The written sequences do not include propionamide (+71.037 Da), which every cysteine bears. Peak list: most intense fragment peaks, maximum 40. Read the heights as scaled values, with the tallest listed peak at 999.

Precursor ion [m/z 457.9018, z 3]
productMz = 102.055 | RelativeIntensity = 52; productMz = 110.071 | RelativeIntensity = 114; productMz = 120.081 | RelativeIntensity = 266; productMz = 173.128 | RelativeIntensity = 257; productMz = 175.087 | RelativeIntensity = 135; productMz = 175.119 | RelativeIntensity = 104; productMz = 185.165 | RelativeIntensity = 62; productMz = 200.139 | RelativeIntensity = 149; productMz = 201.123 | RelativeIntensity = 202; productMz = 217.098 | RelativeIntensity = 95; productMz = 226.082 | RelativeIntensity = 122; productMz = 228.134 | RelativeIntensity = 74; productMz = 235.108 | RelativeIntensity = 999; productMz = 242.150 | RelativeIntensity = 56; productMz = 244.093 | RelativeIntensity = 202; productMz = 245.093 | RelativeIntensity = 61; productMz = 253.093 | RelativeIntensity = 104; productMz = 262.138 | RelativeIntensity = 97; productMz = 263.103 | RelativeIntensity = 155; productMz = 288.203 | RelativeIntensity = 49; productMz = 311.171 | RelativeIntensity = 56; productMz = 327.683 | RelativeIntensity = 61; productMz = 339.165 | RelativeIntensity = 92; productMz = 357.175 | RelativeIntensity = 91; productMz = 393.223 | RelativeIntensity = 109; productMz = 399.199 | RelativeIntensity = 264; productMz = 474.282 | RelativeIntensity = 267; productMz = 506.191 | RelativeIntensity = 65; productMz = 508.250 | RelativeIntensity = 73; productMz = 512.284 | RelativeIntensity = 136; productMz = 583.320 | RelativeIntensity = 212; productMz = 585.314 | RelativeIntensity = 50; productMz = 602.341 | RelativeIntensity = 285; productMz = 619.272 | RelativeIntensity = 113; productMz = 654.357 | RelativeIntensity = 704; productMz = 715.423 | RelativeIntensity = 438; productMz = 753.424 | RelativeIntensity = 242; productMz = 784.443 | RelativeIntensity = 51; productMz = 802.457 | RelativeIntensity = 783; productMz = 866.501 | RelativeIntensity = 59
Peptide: DFENLVAAIHDK
Probability: 99%
Not ruled out: -
Modified residues: none
Mass error: +0.4 ppm
Intensity explained: 61%
Backbone bonds with an ion: 8 of 11
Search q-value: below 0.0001
Protein match: Amino acid transporter heavy chain SLC3A1 (SLC3A1, Q3SZF7)
Protein positions: 192-203
Neutral mass: 1370.684 Da
Peak identities:
productMz = 102.055 | RelativeIntensity = 52 | id = E immonium; productMz = 110.071 | RelativeIntensity = 114 | id = H immonium; productMz = 120.081 | RelativeIntensity = 266 | id = F immonium; productMz = 173.128 | RelativeIntensity = 257 | id = n/a; productMz = 175.087 | RelativeIntensity = 135 | id = n/a; productMz = 175.119 | RelativeIntensity = 104 | id = n/a; productMz = 185.165 | RelativeIntensity = 62 | id = n/a; productMz = 200.139 | RelativeIntensity = 149 | id = int. NL-CO; productMz = 201.123 | RelativeIntensity = 202 | id = n/a; productMz = 217.098 | RelativeIntensity = 95 | id = n/a; productMz = 226.082 | RelativeIntensity = 122 | id = int. EN-H2O; productMz = 228.134 | RelativeIntensity = 74 | id = int. NL; productMz = 235.108 | RelativeIntensity = 999 | id = a2; productMz = 242.150 | RelativeIntensity = 56 | id = int. VAA; productMz = 244.093 | RelativeIntensity = 202 | id = int. EN; productMz = 245.093 | RelativeIntensity = 61 | id = b2-H2O; productMz = 253.093 | RelativeIntensity = 104 | id = int. HD; productMz = 262.138 | RelativeIntensity = 97 | id = y2; productMz = 263.103 | RelativeIntensity = 155 | id = b2; productMz = 288.203 | RelativeIntensity = 49 | id = n/a; productMz = 311.171 | RelativeIntensity = 56 | id = n/a; productMz = 327.683 | RelativeIntensity = 61 | id = y6++; productMz = 339.165 | RelativeIntensity = 92 | id = int. ENL-H2O; productMz = 357.175 | RelativeIntensity = 91 | id = int. ENL; productMz = 393.223 | RelativeIntensity = 109 | id = int. AAIH; productMz = 399.199 | RelativeIntensity = 264 | id = y3; productMz = 474.282 | RelativeIntensity = 267 | id = n/a; productMz = 506.191 | RelativeIntensity = 65 | id = b4; productMz = 508.250 | RelativeIntensity = 73 | id = n/a; productMz = 512.284 | RelativeIntensity = 136 | id = y4; productMz = 583.320 | RelativeIntensity = 212 | id = y5; productMz = 585.314 | RelativeIntensity = 50 | id = n/a; productMz = 602.341 | RelativeIntensity = 285 | id = n/a; productMz = 619.272 | RelativeIntensity = 113 | id = b5; productMz = 654.357 | RelativeIntensity = 704 | id = y6; productMz = 715.423 | RelativeIntensity = 438 | id = n/a; productMz = 753.424 | RelativeIntensity = 242 | id = y7; productMz = 784.443 | RelativeIntensity = 51 | id = n/a; productMz = 802.457 | RelativeIntensity = 783 | id = n/a; productMz = 866.501 | RelativeIntensity = 59 | id = y8
Probably mixed in: ISLQWLR/2 at m/z 458.27, with 175.119 -> y1, 201.123 -> b2, 288.203 -> y2, 474.282 -> y3, 602.341 -> y4, 715.423 -> y5, 802.457 -> y6

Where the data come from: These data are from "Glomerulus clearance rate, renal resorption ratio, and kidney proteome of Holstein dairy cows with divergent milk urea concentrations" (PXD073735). The sample was prepared from Bos taurus. Recorded for this sample: strain: German Holstein; material: kidney cortex and medulla; medium: total mixed ration, 15% crude protein. The digestion used trypsin. Recorded on Q Exactive HF.